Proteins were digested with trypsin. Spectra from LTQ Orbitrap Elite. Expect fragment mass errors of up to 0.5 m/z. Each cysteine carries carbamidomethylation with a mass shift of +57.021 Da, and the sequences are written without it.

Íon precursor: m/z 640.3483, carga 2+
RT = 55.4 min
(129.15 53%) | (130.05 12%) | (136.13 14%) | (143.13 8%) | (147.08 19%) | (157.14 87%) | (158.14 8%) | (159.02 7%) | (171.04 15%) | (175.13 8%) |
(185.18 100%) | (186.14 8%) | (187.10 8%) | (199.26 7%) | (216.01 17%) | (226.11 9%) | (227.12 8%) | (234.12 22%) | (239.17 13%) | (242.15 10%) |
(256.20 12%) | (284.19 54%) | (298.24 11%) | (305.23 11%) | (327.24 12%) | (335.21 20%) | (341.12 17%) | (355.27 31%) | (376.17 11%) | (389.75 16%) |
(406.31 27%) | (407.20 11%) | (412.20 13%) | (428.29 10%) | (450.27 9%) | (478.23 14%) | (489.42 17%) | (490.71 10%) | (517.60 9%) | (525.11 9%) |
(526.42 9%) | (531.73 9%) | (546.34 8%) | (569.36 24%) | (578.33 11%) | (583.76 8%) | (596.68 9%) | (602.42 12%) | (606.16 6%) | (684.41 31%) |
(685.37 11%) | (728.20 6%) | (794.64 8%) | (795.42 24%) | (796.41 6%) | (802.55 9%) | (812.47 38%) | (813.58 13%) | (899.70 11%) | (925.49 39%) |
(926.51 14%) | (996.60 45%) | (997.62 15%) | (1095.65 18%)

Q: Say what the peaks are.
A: 129.15 = y1-H2O | 136.13 = imm. Y | 147.08 = y1 | 157.14 = a2 | 185.18 = b2 | 234.12 = y2 | 256.20 = a3 | 284.19 = b3 | 327.24 = a4 | 335.21 = y3 | 355.27 = b4 | 406.31 = y4 | 450.27 = b5-H2O | 569.36 = y5 | 578.33 = b6-H2O | 684.41 = y6 | 685.37 = y6 13C | 795.42 = y7-NH3 | 796.41 = y7-NH3 13C | 812.47 = y7 | 813.58 = y7 13C | 925.49 = y8 | 926.51 = y8 13C | 996.60 = y9 | 997.62 = y9 13C | 1095.65 = y10

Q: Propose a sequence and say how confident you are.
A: ALVAIQDYATSK
Conf.: very strong, 99%